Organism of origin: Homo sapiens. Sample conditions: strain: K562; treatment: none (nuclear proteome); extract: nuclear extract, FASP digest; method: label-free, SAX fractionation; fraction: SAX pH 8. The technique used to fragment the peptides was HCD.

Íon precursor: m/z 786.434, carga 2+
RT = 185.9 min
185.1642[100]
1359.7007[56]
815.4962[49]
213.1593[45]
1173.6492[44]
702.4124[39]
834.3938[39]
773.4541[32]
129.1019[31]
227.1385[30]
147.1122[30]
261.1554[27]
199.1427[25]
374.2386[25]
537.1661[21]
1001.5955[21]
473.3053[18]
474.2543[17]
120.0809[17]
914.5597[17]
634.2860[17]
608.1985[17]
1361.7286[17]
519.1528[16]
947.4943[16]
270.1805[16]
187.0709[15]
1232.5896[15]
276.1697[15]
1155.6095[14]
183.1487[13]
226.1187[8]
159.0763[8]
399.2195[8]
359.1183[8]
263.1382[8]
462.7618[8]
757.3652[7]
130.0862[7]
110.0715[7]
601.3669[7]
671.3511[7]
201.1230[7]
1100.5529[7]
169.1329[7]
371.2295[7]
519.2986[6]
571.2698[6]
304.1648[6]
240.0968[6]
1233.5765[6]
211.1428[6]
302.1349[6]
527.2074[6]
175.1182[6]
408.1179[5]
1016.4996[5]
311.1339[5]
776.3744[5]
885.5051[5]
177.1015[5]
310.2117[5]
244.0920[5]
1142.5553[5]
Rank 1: LVGEGDSVITQVLNK
Confidence: confident
Modified residues: none | Formula: C68H118N18O24 | Calculated mass: 1570.8566 Da | Bond coverage: 12 of 14 | Protein match: PC4 and SFRS1-interacting protein (PSIP1, O75475) | Location: 428-442 | Species: Homo sapiens
Peak assignments: 129.1019 is y1-H2O, 130.0862 is y1-NH3, 147.1122 is y1, 159.0763 is int. GE-CO, 185.1642 is a2, 187.0709 is int. GE, 213.1593 is b2, 244.0920 is int. GEG, 261.1554 is y2, 270.1805 is b3, 302.1349 is int. DSV, 359.1183 is int. GEGD, 371.2295 is a4, 374.2386 is y3, 399.2195 is b4, 473.3053 is y4, 571.2698 is b6, 601.3669 is y5, 671.3511 is y13-H2O^2+, 702.4124 is y6, 757.3652 is b8, 815.4962 is y7, 914.5597 is y8, 1001.5955 is y9, 1173.6492 is y11, 1359.7007 is y13